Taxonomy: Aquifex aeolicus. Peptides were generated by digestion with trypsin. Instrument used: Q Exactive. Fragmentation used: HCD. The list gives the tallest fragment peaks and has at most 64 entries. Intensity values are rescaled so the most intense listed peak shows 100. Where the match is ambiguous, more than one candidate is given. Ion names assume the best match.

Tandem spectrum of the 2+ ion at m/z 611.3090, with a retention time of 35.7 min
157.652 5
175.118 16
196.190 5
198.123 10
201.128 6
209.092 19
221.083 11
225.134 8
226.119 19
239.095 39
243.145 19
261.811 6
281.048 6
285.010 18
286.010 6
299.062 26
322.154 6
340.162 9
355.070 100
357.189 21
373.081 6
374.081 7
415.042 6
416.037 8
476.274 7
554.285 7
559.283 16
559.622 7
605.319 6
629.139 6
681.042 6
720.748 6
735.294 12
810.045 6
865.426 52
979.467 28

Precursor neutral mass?
First m/z − 1.00728, then × 2: 1220.603 Da.

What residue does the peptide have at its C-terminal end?
It is lysine (K).

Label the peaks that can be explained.
  476.274 y(4)
  605.319 y(5) +E
  865.426 y(7) +PY
  979.467 y(8) +N
  554.285 y(9) 2+ +K
  243.145 b(2) +NK
  357.189 b(3) +N
  225.134 b(2)-H2O
  226.119 b(2)-NH3
  340.162 b(3)-NH3

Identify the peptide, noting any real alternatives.
NKNPYESIEK (prob. 99%)

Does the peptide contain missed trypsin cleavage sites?
The count is 1, after K2.

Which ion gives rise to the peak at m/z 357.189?
The signal at m/z 357.189 is annotated b(3): the first 3 residues (NKN), charge 1+.

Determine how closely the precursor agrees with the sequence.
The error is -0.2 ppm, given a calculated m/z of 611.3091.

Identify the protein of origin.
AB hydrolase-1 domain-containing protein (aq_2138, O67895), residues 34 to 43.